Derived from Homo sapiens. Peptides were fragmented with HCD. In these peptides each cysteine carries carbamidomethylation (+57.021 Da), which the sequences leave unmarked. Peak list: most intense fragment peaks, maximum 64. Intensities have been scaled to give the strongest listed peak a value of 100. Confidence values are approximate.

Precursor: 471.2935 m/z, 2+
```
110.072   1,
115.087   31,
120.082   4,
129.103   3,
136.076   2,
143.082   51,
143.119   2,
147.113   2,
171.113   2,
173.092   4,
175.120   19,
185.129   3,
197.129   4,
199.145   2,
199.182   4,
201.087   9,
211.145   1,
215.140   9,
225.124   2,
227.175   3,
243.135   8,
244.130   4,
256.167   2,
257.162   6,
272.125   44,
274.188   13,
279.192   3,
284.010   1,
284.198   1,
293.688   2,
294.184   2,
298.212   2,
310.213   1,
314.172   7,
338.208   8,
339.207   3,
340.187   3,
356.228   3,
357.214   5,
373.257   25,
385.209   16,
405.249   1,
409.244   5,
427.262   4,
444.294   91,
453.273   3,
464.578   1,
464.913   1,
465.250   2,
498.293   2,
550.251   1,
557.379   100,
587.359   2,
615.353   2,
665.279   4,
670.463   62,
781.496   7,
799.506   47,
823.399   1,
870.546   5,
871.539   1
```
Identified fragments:
y1 +R	175.120
y2 +V	274.188
y3 +V	373.257
y4 +A	444.294
y5 +L	557.379
y5++	279.192
y6 +L	670.463
y7 +E	799.506
y8 +A	870.546
b2 +AA	143.082
b3 +E	272.125
b4 +L	385.209
b5 +L	498.293
y2-NH3	257.162
y3-NH3	356.228
y7-H2O	781.496
a2	115.087
a3	244.130
a4	357.214
int. AV-CO	143.119
int. AV	171.113
int. AE-CO	173.092
int. LA	185.129
int. VV	199.145
int. LL-CO	199.182
int. AE	201.087
int. EL-CO	215.140
int. EL-H2O	225.124
int. LL	227.175
int. EL	243.135
int. LAV	284.198
int. LLA	298.212
int. AEL	314.172
Shortlist:
- AAELLAVVR, 0.99
Mods: none
Elemental formula: C42H76N12O12
Calculated mass: 940.5706 Da
Explained intensity: 89%
Protein: Kelch-like protein 29 (KLHL29, Q96CT2)
Protein positions: 516-524
Observed mass: 940.572 Da
Residues the ladder does not order: none